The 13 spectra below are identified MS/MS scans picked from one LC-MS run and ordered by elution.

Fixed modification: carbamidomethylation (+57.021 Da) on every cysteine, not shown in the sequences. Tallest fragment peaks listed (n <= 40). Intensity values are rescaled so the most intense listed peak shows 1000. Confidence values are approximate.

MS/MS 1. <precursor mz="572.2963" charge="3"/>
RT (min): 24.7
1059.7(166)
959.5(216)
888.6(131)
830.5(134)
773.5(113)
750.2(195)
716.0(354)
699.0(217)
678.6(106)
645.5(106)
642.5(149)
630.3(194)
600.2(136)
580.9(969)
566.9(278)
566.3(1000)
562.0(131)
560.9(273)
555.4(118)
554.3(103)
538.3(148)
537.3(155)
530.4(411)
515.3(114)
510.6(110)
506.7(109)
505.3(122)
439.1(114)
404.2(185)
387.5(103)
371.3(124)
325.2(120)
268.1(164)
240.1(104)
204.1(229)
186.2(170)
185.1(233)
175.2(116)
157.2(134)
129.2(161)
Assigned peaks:
mz,ion
204.1,y2 +GK
404.2,y4 +AE
645.5,y6 +LQ
773.5,y7 +K
888.6,y8 +D
1059.7,y10 +GN
530.4,y10++
580.9,y11++ +T
630.3,y12++ +V
716.0,y14++ +GN
555.4,b6
129.2,y1-H2O
515.3,y5-NH3
678.6,y13-H2O++
268.1,b3-NH3
325.2,b4-NH3
537.3,b6-H2O
566.3,p-H2O+++
Sequence: QGVGNVTGNDKLQAEGK
Assignment confidence: high, 99%
Alternatives: none in contention
Precursor error: +1.5 ppm | Source protein: CsbD family protein (BK022_12065, A0A1S1P5K7) | Precursor neutral mass: 1713.867 Da | Order not shown by the fragments: Q1-V3, G4-N5, G8-N9, L12-Q13, A14-E15, G16-K17

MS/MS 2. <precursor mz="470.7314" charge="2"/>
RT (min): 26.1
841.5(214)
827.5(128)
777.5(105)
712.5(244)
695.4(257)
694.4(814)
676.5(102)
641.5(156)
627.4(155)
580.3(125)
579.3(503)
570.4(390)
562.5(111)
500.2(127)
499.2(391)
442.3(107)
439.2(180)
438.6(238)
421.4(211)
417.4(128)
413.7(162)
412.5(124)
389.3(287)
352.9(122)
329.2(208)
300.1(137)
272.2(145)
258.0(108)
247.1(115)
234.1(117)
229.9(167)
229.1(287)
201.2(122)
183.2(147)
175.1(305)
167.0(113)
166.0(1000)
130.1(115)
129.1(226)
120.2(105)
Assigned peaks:
mz,ion
175.1,y1 +R
421.4,y3 +FV
579.3,y5 +GT
694.4,y6 +D
841.5,y7 +M(+15.99)
247.1,b2 +VM(+15.99)
229.1,b2-H2O
120.2,Imm-F
580.3,y5 13C
695.4,y6 13C
Sequence: VM(+15.99)DGTFVR
Assignment confidence: high, 99%
Alternatives: none in contention
Precursor error: -0.2 ppm | Precursor neutral mass: 939.448 Da | Order not shown by the fragments: G4-T5, F6-V7

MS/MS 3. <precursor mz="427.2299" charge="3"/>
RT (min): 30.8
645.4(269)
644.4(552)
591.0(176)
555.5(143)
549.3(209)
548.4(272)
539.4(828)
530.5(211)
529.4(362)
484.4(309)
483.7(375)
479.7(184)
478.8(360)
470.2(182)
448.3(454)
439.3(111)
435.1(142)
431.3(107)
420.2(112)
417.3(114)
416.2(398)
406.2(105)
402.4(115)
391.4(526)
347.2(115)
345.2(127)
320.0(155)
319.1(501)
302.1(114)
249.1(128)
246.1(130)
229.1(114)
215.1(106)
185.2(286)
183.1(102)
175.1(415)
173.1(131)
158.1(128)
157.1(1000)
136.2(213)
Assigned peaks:
mz,ion
175.1,y1 +R
246.1,y2 +A
345.2,y3 +V
173.1,y3++
416.2,y4 +A
529.4,y5 +L
644.4,y6 +D
391.4,y7++ +H
420.2,y8++ +G
448.3,y9++ +G
483.7,y10++ +A
548.4,y11++ +E
185.2,b2 +AL
319.1,b7++
157.1,y1-H2O or a2
417.3,y4 13C
645.4,y6 13C
Sequence: ALEAGGHDLAVAR
Assignment confidence: high, 99%
Alternatives: none in contention
Precursor error: -0.1 ppm | Source protein: Methylmalonyl-CoA mutase (Mchl_2665, B7KNR6) | Precursor neutral mass: 1278.668 Da | Order not shown by the fragments: A1-L2

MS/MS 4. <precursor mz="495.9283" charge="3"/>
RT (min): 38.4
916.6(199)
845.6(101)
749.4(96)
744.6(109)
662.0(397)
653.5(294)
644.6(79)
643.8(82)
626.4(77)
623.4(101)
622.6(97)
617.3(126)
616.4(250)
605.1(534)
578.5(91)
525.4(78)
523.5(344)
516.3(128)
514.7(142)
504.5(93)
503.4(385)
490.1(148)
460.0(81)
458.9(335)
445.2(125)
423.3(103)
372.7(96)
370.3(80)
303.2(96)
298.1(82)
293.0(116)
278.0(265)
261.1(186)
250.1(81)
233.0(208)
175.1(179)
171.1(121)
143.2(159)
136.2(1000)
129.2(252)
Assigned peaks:
mz,ion
175.1,y1 +R
303.2,y2 +Q
503.4,y4 +SI
616.4,y5 +L
744.6,y6 +K
372.7,y6++
845.6,y7 +T
916.6,y8 +A
458.9,y8++
523.5,y9++ +E
605.1,y10++ +Y
662.0,y11++ +N
278.0,b2 +YN
261.1,b2-NH3
250.1,a2
423.3,y7++ or b3-H2O
490.1,p-H2O+++
136.2,Imm-Y
504.5,y4 13C
617.3,y5 13C
Sequence: YNYEATKLSIQR
Assignment confidence: high, 99%
Alternatives: none in contention
Precursor error: +0.5 ppm | Source protein: 5,6,7,8-tetrahydromethanopterin hydro-lyase (Mchl_2169, B7KXE2) | Precursor neutral mass: 1484.763 Da | Order not shown by the fragments: S9-I10

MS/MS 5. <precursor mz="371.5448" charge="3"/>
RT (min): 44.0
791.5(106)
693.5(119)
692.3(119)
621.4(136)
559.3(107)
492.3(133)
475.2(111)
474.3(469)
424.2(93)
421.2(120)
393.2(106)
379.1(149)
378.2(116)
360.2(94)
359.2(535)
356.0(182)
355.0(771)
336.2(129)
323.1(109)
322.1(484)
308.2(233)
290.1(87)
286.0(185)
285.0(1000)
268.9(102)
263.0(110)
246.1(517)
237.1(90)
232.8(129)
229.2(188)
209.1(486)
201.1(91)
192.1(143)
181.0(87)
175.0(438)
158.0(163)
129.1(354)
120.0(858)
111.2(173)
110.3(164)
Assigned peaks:
mz,ion
175.0,y1 +R
246.1,y2 +A
359.2,y3 +L
474.3,y4 +D
692.3,y6 +AF
791.5,y7 +V
322.1,b3 +IAH
421.2,b4 +V
492.3,b5 +A
378.2,b7++ +FD
158.0,y1-NH3
393.2,a4
120.0,Imm-F
360.2,y3 13C
475.2,y4 13C
Sequence: IAHVAFDLAR
Assignment confidence: high, 99%
Alternatives: none in contention
Precursor error: -1.1 ppm | Source protein: 3-isopropylmalate dehydrogenase (leuB, A0AAX3WA53) | Precursor neutral mass: 1111.613 Da | Order not shown by the fragments: I1-H3

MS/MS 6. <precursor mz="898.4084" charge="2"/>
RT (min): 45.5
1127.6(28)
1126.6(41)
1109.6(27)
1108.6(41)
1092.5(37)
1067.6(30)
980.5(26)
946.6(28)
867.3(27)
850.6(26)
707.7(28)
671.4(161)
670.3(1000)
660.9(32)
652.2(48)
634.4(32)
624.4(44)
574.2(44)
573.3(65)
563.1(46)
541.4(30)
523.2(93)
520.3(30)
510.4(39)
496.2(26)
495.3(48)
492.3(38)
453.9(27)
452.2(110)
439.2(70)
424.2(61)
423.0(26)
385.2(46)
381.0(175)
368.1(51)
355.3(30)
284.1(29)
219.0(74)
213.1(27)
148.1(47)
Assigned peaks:
mz,ion
148.1,y1 +E
219.0,y2 +A
573.3,y6
670.3,y7 +P
385.2,b3 +QQQ
1126.6,b10
368.1,b3-NH3
439.2,b4-NH3
510.4,b5-NH3
624.4,b6-NH3
867.3,b8-NH3
980.5,b9-NH3
1108.6,b10-H2O
671.4,y7 13C
1127.6,b10 13C
Sequence: QQQAANDQIEPPADAAE
Assignment confidence: fairly high, 90%
Alternatives: none in contention
Precursor error: +0.1 ppm | Source protein: DNA-directed RNA polymerase subunit beta (rpoB, A9W8N8) | Precursor neutral mass: 1794.802 Da | Order not shown by the fragments: A4-E10, P12-A15

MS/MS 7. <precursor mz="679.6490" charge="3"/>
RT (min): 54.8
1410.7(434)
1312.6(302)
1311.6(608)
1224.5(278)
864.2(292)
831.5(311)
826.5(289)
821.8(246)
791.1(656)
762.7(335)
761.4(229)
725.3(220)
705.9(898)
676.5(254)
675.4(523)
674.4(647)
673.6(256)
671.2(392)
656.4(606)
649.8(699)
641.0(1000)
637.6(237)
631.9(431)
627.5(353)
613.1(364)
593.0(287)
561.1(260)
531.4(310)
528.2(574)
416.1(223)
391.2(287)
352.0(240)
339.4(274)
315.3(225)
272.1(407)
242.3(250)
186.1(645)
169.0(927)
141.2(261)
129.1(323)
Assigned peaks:
mz,ion
391.2,y3 +SER
675.4,y5 +FH
831.5,y7 +GV
531.4,y9++ +DD
1224.5,y10 +Y
613.1,y10++
1311.6,y11 +S
656.4,y11++
1410.7,y12 +V
705.9,y12++
762.7,y13++ +I
791.1,y14++ +G
826.5,y15++ +A
186.1,b2 +GQ
315.3,b3 +E
627.5,b7
676.5,y5 13C
1312.6,y11 13C
Sequence: GQEAAGIVSYDDGVFHSER
Assignment confidence: high, 99%
Alternatives: none in contention
Precursor error: +0.8 ppm | Source protein: Amidophosphoribosyltransferase (purF, A0A1S1P706) | Precursor neutral mass: 2035.925 Da | Order not shown by the fragments: G1-Q2, G13-V14, F15-H16, S17-R19

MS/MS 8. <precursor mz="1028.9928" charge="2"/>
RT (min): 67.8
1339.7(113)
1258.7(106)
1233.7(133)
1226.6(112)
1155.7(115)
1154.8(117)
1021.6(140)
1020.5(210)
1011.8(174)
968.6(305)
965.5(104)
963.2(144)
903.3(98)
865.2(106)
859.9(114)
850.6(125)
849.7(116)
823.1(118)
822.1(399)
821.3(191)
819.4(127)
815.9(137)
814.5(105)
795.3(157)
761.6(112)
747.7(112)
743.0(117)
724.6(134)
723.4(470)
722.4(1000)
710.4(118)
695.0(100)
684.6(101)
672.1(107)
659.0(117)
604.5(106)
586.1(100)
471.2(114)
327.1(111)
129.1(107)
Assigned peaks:
mz,ion
722.4,y6
821.3,y7 +V
968.6,y8 +F
1154.8,y9 +W
604.5,b7
903.3,b10 +DLA
849.7,b16++
586.1,b7-H2O
814.5,b9-H2O
471.2,b6-H2O or y4-NH3
723.4,y6 13C
Sequence: ASGTTADDLAWFVPHQANR
Assignment confidence: fairly high, 90%
Alternatives: none in contention
Precursor error: -2.5 ppm | Source protein: Beta-ketoacyl-[acyl-carrier-protein] synthase III (fabH, A0A1S1P7V4) | Precursor neutral mass: 2055.971 Da | Order not shown by the fragments: A1-D7, D8-A10, P14-Q16, A17-R19

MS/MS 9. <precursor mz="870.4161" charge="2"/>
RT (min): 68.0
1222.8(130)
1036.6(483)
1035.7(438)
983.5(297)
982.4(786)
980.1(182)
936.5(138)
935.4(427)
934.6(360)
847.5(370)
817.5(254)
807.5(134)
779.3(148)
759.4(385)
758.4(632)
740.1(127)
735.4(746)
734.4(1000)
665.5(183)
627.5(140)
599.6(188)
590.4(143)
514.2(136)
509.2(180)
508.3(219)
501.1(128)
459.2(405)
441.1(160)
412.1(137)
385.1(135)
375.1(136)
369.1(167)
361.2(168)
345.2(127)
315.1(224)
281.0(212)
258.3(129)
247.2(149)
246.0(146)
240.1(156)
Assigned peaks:
mz,ion
345.2,y3 +VAR
508.3,y4 +Y
734.4,y6 +PE
847.5,y7 +L
934.6,y8 +S
1035.7,y9 +T
258.3,b3-H2O
501.1,b6-H2O
Sequence: SSTEGGWTSLPEYVAR
Assignment confidence: fairly high, 90%
Alternatives: none in contention
Precursor error: +0.8 ppm | Source protein: Chaperone protein HtpG (htpG, A9W1H7) | Precursor neutral mass: 1738.818 Da | Order not shown by the fragments: S1-W7, P11-E12, V14-R16

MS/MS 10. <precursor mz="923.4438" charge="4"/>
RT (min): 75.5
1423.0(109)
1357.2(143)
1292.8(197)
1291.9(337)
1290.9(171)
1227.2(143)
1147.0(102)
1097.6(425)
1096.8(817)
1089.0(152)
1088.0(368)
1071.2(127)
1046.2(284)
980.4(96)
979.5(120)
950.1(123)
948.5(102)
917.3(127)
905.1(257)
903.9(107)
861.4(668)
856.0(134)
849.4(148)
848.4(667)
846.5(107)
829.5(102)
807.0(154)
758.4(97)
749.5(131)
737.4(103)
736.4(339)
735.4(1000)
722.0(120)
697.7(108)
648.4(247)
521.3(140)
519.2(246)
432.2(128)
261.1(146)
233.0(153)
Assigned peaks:
mz,ion
432.2,y3 +QER
519.2,y4 +S
648.4,y5 +E
735.4,y6 +S
848.4,y7 +L
979.5,y8 +M
1046.2,b19++
1096.8,b20++ +T
861.4,b23+++ +PYE
905.1,b24+++ +M
948.5,b25+++ +M
1290.9,b12 or b23++
736.4,y6 13C
849.4,y7 13C
Sequence: GDLGVELHLEKVPTREEGMTPYEMMLSESQER
Assignment confidence: fairly high, 90%
Alternatives: none in contention
Precursor error: +2.3 ppm | Source protein: Phosphoribosylformylglycinamidine synthase subunit PurL (purL, A0AAX3WEU2) | Precursor neutral mass: 3689.746 Da | Order not shown by the fragments: G1-M19, P21-E23, Q30-R32

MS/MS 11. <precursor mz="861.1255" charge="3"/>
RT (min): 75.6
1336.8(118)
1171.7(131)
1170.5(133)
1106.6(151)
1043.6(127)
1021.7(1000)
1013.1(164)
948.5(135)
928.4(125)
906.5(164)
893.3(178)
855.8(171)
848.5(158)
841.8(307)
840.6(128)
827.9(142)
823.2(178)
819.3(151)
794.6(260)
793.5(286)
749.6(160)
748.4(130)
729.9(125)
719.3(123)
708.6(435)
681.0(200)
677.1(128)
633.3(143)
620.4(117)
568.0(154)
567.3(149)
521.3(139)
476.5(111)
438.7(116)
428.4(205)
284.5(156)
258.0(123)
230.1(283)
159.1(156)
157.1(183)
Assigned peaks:
mz,ion
159.1,y3++ +AAR
567.3,y5 +HL
284.5,y5++
793.5,y7 +IL
1021.7,y9 +EV
928.4,y17++
840.6,b8
157.1,y1-H2O
620.4,b12-H2O++
Sequence: DLVRDGAITQSTSDTEVILHLAAR
Assignment confidence: fairly high, 90%
Alternatives: none in contention
Precursor error: +1.5 ppm | Source protein: Amidophosphoribosyltransferase (purF, A0A1S1P706) | Precursor neutral mass: 2580.355 Da | Order not shown by the fragments: D1-A7, T9-T15, E16-V17, H20-L21, A22-R24

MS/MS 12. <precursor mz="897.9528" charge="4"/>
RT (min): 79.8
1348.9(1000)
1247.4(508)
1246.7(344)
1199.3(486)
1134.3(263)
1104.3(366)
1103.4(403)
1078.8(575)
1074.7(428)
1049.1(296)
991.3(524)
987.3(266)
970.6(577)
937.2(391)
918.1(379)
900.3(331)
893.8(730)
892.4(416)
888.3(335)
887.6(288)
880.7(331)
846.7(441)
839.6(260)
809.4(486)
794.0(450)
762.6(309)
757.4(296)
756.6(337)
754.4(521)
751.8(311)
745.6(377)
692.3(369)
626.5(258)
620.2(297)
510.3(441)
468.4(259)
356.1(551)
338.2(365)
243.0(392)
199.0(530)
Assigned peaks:
mz,ion
338.2,y2 +YR
991.3,y17++
1134.3,y20++ +GND
756.6,y20+++
880.7,y23+++ +NEE
1348.9,y24++ +G
937.2,y25+++ +L
1078.8,y29+++
243.0,b2 +QN
356.1,b3 +L
Sequence: QNLPDLVLGNEEGNDFVVENKDIELEAGKAYR
Assignment confidence: fairly high, 90%
Alternatives: none in contention
Precursor error: +2.2 ppm | Precursor neutral mass: 3587.782 Da | Order not shown by the fragments: Q1-N2, P4-V7, N10-E12, G13-D15, F16-A30, Y31-R32

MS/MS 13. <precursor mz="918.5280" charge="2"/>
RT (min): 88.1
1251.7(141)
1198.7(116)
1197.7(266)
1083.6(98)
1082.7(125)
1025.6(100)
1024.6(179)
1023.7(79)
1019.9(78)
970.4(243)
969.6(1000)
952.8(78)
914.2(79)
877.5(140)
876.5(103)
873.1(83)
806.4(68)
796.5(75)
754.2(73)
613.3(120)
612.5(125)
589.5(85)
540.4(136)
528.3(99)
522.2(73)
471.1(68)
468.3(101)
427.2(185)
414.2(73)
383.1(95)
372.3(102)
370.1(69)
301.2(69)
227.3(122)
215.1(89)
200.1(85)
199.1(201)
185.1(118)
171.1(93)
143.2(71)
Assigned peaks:
mz,ion
589.5,y5
969.6,y9
1082.7,y10 +L
1197.7,y11 +D
227.3,b2 +LI
372.3,y3-NH3
796.5,y15-H2O++
199.1,a2
970.4,y9 13C
1083.6,y10 13C
1198.7,y11 13C
Sequence: LITPTLDLPPADTVLTR
Assignment confidence: fairly high, 90%
Alternatives: none in contention
Precursor error: +0.6 ppm | Source protein: L,D-TPase catalytic domain-containing protein (TK0001_3041, A0A2N9AQP9) | Precursor neutral mass: 1835.041 Da | Order not shown by the fragments: T3-L6, P9-D12, T13-R17

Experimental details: The sample analysed here came from Methylorubrum extorquens PA1. Sample details: strain: PA1; material: bacterial cells. Digestion of the proteins employed trypsin. Tandem mass spectra were obtained on Orbitrap Fusion by means of HCD fragmentation. Low-resolution MS/MS; allow 0.5 m/z on fragment masses.